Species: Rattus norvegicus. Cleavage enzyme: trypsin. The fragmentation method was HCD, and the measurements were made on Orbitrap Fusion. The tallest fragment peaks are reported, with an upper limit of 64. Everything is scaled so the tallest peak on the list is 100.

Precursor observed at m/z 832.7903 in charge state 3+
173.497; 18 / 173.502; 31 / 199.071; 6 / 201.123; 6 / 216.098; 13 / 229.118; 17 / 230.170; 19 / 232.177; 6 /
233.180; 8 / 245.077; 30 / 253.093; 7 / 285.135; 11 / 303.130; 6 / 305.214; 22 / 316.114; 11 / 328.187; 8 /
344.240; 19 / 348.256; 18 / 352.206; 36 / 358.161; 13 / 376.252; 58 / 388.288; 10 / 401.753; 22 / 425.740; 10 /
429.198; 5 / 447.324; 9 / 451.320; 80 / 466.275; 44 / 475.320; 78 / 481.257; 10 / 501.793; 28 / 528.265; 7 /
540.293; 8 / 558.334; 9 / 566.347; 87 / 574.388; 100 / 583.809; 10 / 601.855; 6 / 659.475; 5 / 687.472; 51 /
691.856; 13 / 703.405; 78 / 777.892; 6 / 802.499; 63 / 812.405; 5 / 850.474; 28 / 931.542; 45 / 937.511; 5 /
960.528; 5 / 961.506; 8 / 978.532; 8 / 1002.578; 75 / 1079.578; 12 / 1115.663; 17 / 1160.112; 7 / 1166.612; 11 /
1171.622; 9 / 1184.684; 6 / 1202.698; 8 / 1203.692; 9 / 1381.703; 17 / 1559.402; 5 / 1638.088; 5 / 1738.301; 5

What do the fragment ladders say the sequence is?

Neutral precursor mass: 2495.349 Da, from m/z 832.7903 at charge 3+.

y ladder (C-terminus first), start = water + proton (19.018):
y1 451.320: +432.302 = K(+304.21)
y2 566.347: +115.027 = D
y3 703.405: +137.058 = H
y4 850.474: +147.069 = F
y5 978.532: +128.058 = Q
y6 1079.578: +101.046 = T
y7 1166.612: +87.034 = S
y9 1381.703: +215.091 = a mass that would fit N + T, or Q + S
Last y ion to whole peptide (MH+): 1114.65 = a gap, left open

b-ion ladder, read starting at the N-terminus, from a single proton (1.007):
b1 376.252: +375.245 = A with the terminal +304.21
b2 475.320: +99.068 = V
b3 574.388: +99.068 = V
b4 687.472: +113.084 = L/I
b5 802.499: +115.027 = D
b6 931.542: +129.043 = E
b7 1002.578: +71.036 = A
b8 1115.663: +113.085 = L/I
b9 1202.698: +87.035 = S

Given the precursor mass, the b ion at 1202.698 and the y ion at 1166.612 break bonds that are 128.05 apart: Q

The matched peptide reads (+304.21)-AVVLDEAISQSTQFHDK(+304.21) and has a calculated mass of 2495.352 Da. Note that the steps do not separate L from I.

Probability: 0.99
Fragment ions:
* 201.123 = IS internal
* 216.098 = SQ internal
* 229.118 = LD internal
* 245.077 = DE internal
* 253.093 = HD internal
* 285.135 = FH internal
* 303.130 = SQS internal
* 305.214 = intact tag
* 316.114 = DEA internal
* 328.187 = VLD internal
* 348.256 = a(1)+
* 352.206 = y(3)++
* 358.161 = LDE internal
* 376.252 = b(1)+
* 425.740 = y(4)++
* 429.198 = LDEA internal
* 447.324 = a(2)+
* 451.320 = y(1)+
* 475.320 = b(2)+
* 481.257 = y(5)-NH3++
* 540.293 = y(6)++
* 566.347 = y(2)+
* 574.388 = b(3)+
* 583.809 = y(7)++
* 659.475 = a(4)+
* 687.472 = b(4)+
* 703.405 = y(3)+
* 802.499 = b(5)+
* 850.474 = y(4)+
* 931.542 = b(6)+
* 960.528 = y(5)-H2O+
* 961.506 = y(5)-NH3+
* 978.532 = y(5)+
* 1002.578 = b(7)+
* 1079.578 = y(6)+
* 1115.663 = b(8)+
* 1166.612 = y(7)+
* 1184.684 = b(9)-H2O+
* 1202.698 = b(9)+
* 1203.692 = b(9)+ M+1
* 1381.703 = y(9)+